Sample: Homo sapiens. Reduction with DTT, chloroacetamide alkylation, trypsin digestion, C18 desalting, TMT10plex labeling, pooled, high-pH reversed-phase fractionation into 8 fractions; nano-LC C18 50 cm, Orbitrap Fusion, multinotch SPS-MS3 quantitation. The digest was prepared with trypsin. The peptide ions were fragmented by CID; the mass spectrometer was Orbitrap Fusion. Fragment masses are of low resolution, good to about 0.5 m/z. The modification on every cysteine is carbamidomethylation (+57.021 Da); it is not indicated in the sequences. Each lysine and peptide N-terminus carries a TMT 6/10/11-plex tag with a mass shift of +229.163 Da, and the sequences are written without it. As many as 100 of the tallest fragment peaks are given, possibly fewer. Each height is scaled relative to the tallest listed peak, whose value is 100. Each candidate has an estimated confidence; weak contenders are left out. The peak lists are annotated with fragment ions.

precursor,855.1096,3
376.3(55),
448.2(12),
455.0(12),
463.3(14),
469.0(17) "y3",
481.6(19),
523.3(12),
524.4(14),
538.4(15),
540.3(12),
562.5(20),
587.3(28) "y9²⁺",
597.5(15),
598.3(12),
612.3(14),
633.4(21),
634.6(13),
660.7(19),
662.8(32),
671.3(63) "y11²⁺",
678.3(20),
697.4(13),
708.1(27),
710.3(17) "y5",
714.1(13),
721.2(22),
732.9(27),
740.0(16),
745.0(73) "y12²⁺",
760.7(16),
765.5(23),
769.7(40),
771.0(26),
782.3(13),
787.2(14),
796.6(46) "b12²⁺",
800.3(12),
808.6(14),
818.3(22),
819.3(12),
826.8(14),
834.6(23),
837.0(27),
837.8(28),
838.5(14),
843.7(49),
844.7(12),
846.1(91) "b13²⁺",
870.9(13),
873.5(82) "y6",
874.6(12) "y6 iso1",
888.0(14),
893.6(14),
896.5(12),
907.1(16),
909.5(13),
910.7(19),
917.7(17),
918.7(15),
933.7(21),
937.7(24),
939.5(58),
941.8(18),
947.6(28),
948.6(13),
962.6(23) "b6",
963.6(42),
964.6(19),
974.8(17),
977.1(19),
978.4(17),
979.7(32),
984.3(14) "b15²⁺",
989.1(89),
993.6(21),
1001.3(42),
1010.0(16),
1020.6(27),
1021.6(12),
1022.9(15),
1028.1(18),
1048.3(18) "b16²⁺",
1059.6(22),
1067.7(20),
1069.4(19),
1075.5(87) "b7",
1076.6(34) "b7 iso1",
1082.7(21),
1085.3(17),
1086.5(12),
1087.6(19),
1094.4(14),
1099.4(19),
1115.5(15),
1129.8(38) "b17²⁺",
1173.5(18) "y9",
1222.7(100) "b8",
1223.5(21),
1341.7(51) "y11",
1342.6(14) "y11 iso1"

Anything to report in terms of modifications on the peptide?
No, there is none to report.

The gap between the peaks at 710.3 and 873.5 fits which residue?
The separation is 163.2, consistent with tyrosine (Y) at residue mass 163.1.

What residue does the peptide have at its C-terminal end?
That is arginine (R).

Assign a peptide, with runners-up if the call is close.
ELIDDFIFPASNVYLQYMR - very strong, 99%